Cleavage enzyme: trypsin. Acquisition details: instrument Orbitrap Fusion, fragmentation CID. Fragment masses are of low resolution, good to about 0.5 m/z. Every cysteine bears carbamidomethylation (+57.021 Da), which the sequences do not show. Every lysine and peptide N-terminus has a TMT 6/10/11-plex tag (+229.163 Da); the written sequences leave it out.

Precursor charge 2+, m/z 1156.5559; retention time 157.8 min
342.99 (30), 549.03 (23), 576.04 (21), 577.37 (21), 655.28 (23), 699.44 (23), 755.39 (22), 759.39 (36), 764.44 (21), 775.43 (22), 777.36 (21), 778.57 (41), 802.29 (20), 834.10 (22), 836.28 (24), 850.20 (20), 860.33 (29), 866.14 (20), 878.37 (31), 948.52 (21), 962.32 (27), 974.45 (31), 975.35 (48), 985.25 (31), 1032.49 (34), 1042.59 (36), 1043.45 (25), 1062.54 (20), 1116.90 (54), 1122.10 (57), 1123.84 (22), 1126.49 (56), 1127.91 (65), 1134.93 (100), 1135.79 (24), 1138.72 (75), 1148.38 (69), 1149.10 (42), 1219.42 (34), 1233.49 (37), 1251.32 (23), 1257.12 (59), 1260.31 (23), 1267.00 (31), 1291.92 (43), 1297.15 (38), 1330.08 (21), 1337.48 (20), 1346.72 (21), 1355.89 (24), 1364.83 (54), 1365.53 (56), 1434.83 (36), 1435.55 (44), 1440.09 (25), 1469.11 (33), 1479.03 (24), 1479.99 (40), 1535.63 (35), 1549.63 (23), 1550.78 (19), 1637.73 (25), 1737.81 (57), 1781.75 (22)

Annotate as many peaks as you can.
{"764.44": "y_6", "948.52": "y_8", "1337.48": "y_11", "1434.83": "y_12", "1535.63": "y_13", "576.04": "b_2", "777.36": "b_4", "878.37": "b_5", "975.35": "b_6", "1251.32": "b_8", "860.33": "b_5-18", "1233.49": "b_8-18", "1346.72": "b_9-18", "850.20": "a_5", "759.39": "b_4-18 or y_13-18(2+)"}

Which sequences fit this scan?
WCSNTPFELIATEETER (confidence 0.99)